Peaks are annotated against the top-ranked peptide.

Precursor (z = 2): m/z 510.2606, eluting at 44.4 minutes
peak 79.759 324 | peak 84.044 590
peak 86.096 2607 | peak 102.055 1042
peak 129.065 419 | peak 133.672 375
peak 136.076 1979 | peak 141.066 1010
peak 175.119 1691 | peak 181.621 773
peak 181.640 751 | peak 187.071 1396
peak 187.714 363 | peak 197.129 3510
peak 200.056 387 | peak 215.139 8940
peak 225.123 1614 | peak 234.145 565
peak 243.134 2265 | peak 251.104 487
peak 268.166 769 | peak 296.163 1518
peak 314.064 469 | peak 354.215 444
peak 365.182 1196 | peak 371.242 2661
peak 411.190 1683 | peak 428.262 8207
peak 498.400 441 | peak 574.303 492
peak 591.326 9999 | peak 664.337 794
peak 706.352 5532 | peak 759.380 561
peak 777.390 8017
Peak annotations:
| m/z | ion |
|---|---|
| 175.12 | y1 |
| 371.24 | y3 |
| 428.26 | y4 |
| 591.33 | y5 |
| 296.16 | y5++ |
| 706.35 | y6 |
| 777.39 | y7 |
| 243.13 | b2 |
| 354.22 | y3-NH3 |
| 574.30 | y5-NH3 |
| 759.38 | y7-H2O |
| 225.12 | b2-H2O |
| 411.19 | b4-H2O |
| 102.06 | a1 |
| 215.14 | a2 |
| 187.07 | int. AD |
| 197.13 | int. PV |
| 84.04 | E-H2O immonium |
| 86.10 | L/I immonium |
| 136.08 | Y immonium |
Proposed sequence: ELADYGPVR
Posterior probability: 0.99
Mods: none; Elemental formula: C45H70N12O15; Calculated monoisotopic mass: 1018.5084 Da; Share of listed intensity explained: 88%; Measured neutral mass: 1018.507 Da; Peptide ends: one end was not made by the enzyme

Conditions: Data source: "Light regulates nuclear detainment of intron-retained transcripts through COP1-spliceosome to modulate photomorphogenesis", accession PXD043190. The material is from Arabidopsis thaliana. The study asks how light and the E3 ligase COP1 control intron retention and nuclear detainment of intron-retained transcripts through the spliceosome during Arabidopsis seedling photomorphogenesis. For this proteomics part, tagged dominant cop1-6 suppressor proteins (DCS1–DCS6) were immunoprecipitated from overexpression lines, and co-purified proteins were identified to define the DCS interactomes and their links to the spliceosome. Experimental condition: genotype: DCS1 overexpression (YFP tag); treatment: immunoprecipitation bait DCS1 (YFP tag). The peptides result from digestion with trypsin. Fragmentation: HCD; instrument: Orbitrap Fusion.